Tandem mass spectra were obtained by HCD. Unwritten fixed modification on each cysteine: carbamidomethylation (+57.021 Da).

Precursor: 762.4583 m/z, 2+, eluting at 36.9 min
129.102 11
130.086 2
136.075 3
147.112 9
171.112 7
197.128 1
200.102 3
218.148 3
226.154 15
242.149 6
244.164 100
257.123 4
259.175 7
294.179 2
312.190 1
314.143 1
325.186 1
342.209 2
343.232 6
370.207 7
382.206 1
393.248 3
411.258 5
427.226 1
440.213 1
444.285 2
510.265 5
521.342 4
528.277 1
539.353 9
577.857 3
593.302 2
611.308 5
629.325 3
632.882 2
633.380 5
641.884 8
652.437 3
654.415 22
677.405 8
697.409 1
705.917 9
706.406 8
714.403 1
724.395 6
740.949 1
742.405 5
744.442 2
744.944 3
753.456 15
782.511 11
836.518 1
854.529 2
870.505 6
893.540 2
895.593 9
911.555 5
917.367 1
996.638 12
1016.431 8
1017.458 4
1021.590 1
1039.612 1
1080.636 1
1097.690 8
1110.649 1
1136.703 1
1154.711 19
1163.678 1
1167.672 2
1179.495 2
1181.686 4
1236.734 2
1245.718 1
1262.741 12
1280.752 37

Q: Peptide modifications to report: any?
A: No, none.

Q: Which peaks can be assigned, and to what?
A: y2 (244.16), b13 (1280.75), y6 (654.42), y11 (1154.71), y2-H2O (226.15), parent-H2O++ (753.46), y9 (996.64), b13-H2O (1262.74), y1-H2O (129.10), y7 (782.51), y14++ (705.92), y1 (147.11), y5-H2O (539.35), y8 (895.59), y12++ (641.88), y10 (1097.69), y13++ (677.41), b2 (171.11), b4 (370.21), b9 (870.51), b8-H2O (724.40), y3 (343.23), b3 (242.15), y12-NH3++ (633.38), b8 (742.41), b7-H2O (611.31), b6-H2O (510.27), int. PLTV (411.26), b12 (1181.69), int. GAQ (257.12), int. AQ (200.10), y11++ (577.86), b7 (629.33), y12-H2O++ (632.88), y1-NH3 (130.09), int. PLT-H2O (294.18), a4 (342.21), b5 (427.23), y11-H2O (1136.70), y14-NH3++ (697.41), int. VP (197.13), b6 (528.28), b12-H2O (1163.68), b11 (1080.64), int. PLT (312.19), int. GAQG (314.14)

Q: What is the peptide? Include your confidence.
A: LGAQGTTLKPLTVPK (secure, 99%)

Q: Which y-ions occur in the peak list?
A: y1, y2, y3, y6, y7, y8, y9, y10, y11, y12, y13 and y14.

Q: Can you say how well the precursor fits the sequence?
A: That is an error of -4.1 ppm, since the calculated m/z is 762.4614.

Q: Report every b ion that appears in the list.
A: b2, b3, b4, b5, b6, b7, b8, b9, b11, b12 and b13.